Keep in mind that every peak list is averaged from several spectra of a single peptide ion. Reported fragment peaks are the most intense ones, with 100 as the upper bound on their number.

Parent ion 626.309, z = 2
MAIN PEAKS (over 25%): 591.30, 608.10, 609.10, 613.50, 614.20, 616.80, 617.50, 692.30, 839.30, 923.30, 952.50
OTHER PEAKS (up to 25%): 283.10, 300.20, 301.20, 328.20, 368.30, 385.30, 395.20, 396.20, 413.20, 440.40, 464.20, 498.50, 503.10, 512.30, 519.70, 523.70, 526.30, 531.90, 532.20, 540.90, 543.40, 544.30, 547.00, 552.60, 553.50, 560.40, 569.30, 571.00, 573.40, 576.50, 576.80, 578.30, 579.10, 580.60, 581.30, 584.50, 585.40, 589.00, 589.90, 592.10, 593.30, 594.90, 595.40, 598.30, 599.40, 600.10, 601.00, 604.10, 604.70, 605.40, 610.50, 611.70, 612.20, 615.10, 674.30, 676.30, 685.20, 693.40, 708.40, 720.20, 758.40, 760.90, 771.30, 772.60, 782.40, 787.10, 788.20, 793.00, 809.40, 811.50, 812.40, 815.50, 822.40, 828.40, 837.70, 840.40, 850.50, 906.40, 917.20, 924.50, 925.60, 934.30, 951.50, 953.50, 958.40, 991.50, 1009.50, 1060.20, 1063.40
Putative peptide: GNQLFNNYGPK
Conf.: near certain
Other contenders: none
PTMs: none
Explained intensity: 36%
Protein match: Ribosomal lysine N-methyltransferase set10 (set10, O74738)
Location: 227-237
Ions assigned: 301.20 [y3]; 464.20 [y4]; 578.30 [y5]; 692.30 [y6]; 839.30 [y7]; 952.50 [y8]; 540.90 [y9++]; 300.20 [b3]; 413.20 [b4]; 560.40 [b5]; 674.30 [b6]; 951.50 [b8]; 822.40 [y7-NH3]; 283.10 [b3-NH3]; 395.20 [b4-H2O]; 396.20 [b4-NH3]; 771.30 [b7-NH3]; 934.30 [b8-NH3]; 991.50 [b9-NH3]; 385.30 [a4]; 617.50 [prec-H2O++]; 693.40 [y6 iso1]; 840.40 [y7 iso1]; 953.50 [y8 iso1]

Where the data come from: Sample source (organism): Schizosaccharomyces pombe. Ions fragmented via CID. Expect fragment mass errors of up to 0.5 m/z.